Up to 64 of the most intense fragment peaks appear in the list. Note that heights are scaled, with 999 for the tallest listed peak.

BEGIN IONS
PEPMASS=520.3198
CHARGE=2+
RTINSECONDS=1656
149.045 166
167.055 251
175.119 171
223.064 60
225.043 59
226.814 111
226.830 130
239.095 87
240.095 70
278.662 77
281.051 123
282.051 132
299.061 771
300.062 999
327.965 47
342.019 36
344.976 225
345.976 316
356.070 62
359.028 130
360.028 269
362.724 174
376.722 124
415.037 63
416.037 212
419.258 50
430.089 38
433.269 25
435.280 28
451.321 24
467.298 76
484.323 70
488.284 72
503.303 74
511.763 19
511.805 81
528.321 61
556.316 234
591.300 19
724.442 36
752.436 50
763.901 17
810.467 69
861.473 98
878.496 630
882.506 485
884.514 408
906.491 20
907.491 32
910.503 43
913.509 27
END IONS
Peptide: [TMTpro]-GGHPVIR, fair
Annotated peaks:
ion	m/z
y1	175.119
b5^2	376.722
b2	419.258
b6^2	433.269
y4-NH3	467.298
y4	484.323
precursor-NH3^2	511.805
a3	528.321
b3	556.316
a5	724.442
b5	752.436

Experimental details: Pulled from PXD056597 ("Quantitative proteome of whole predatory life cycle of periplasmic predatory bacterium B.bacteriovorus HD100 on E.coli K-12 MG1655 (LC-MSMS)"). The sample was taken from Bdellovibrio bacteriovorus HD100. Sample details: strain: HD100 and K-12 MG1655; material: cell pellet; genotype: wild type; medium: Ca/HEPES buffer. Digested with trypsin. Which instrument? Orbitrap Fusion Lumos.